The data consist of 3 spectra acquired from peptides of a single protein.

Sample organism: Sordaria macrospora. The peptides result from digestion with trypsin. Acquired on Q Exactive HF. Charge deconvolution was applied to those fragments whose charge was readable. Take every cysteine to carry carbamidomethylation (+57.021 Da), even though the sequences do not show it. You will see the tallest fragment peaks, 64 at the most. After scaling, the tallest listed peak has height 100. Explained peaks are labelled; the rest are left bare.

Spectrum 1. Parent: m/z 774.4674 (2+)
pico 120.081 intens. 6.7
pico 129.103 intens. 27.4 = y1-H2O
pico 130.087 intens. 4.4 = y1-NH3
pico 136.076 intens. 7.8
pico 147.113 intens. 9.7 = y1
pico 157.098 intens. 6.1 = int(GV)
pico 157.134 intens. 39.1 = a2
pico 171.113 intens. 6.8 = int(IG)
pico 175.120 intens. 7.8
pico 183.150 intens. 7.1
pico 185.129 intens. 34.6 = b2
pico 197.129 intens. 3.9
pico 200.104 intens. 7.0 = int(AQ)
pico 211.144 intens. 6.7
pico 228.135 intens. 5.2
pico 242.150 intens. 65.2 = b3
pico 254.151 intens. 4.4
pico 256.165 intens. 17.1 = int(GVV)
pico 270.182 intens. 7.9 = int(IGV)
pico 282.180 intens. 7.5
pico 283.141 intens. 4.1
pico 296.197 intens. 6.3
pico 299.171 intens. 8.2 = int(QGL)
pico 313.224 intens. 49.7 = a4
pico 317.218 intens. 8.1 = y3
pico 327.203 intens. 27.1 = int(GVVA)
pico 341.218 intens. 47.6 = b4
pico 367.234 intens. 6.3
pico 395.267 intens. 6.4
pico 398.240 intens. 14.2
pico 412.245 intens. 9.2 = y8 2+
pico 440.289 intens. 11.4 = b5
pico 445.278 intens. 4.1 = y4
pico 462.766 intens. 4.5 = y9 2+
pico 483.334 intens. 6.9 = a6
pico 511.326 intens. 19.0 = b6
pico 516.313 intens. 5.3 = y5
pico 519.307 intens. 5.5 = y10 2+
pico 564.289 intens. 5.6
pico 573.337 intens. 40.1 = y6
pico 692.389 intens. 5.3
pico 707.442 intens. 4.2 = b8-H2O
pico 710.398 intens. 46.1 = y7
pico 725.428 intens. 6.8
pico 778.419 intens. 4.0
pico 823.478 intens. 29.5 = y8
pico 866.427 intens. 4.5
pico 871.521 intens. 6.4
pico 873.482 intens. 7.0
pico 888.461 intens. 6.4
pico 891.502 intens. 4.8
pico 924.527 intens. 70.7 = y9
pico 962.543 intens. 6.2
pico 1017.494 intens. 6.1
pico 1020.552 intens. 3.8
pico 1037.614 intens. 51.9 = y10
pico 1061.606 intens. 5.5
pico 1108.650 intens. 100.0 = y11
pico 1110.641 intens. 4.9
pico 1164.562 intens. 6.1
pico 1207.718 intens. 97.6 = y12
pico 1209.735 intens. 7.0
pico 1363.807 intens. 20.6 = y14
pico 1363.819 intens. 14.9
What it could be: {"AIGVVAITLHGAQGLK": 0.99}

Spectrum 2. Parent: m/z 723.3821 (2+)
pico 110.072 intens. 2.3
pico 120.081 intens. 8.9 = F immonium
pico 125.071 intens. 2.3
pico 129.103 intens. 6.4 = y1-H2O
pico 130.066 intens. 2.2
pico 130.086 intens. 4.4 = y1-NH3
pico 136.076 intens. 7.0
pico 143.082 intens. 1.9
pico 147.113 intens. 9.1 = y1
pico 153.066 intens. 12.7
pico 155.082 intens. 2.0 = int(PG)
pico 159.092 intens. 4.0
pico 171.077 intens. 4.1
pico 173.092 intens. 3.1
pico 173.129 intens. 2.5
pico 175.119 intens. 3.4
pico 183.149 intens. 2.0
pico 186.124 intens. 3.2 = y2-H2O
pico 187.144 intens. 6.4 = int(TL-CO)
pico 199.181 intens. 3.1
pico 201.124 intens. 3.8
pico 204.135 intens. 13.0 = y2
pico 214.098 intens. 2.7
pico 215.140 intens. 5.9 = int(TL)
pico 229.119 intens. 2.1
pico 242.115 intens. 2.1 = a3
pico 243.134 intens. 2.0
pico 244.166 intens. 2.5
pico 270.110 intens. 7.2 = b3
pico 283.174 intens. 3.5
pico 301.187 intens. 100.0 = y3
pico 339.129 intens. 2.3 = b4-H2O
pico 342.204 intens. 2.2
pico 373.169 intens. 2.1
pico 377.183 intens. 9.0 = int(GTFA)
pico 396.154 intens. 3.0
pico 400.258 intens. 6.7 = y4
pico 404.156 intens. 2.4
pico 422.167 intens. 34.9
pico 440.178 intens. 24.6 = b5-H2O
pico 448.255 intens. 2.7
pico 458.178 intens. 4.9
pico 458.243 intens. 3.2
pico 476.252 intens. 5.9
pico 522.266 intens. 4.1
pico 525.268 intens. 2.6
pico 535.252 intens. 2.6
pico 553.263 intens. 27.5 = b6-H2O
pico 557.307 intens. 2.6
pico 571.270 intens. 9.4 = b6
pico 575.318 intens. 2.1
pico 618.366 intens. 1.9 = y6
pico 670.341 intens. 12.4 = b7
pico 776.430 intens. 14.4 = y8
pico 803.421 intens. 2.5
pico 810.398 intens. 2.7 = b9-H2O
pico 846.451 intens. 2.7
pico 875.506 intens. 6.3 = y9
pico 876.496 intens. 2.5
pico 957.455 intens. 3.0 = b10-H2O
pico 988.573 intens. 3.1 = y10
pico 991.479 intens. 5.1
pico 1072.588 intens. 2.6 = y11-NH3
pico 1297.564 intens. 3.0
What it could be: {"(-17.03)-QGTSTLVGTFAVPGK": 0.99}

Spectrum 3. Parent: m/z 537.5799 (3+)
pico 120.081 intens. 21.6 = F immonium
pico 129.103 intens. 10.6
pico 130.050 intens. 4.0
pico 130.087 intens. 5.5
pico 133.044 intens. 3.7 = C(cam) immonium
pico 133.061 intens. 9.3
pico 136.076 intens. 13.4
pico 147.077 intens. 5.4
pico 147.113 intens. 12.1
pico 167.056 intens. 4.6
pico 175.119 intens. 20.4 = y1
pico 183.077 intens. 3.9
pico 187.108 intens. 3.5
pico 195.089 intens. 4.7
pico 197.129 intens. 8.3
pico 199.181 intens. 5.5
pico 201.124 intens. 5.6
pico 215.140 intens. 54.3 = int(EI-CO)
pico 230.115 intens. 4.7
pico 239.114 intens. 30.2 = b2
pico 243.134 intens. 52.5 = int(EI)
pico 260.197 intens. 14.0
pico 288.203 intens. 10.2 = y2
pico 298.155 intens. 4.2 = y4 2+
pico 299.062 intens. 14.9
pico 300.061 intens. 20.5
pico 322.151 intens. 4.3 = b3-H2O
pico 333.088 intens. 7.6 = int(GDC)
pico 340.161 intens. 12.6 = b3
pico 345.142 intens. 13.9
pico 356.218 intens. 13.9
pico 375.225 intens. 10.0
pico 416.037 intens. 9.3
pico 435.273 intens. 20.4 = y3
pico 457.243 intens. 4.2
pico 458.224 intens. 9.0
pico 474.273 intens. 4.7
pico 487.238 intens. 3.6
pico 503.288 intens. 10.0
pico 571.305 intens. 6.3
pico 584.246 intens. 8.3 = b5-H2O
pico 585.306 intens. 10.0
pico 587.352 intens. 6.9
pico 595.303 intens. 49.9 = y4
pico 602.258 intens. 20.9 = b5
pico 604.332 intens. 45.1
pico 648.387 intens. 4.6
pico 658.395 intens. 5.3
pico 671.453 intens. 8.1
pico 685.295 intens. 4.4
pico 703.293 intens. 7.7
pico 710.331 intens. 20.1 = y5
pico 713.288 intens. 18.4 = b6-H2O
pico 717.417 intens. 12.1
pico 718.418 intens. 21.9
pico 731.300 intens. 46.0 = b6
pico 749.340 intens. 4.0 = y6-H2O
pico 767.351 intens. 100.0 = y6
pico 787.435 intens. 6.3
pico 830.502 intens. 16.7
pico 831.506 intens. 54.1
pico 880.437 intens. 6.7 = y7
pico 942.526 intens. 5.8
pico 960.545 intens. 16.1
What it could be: {"THTFDEIGDCFIR": 0.99}

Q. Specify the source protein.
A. Tricalbin (SMACR_02980, A0A8S8ZX74).

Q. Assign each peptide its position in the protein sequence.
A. AIGVVAITLHGAQGLK (429-444), THTFDEIGDCFIR (981-993), QGTSTLVGTFAVPGK (1201-1215).

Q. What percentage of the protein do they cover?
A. Out of 1470 residues, 44; that is 3%.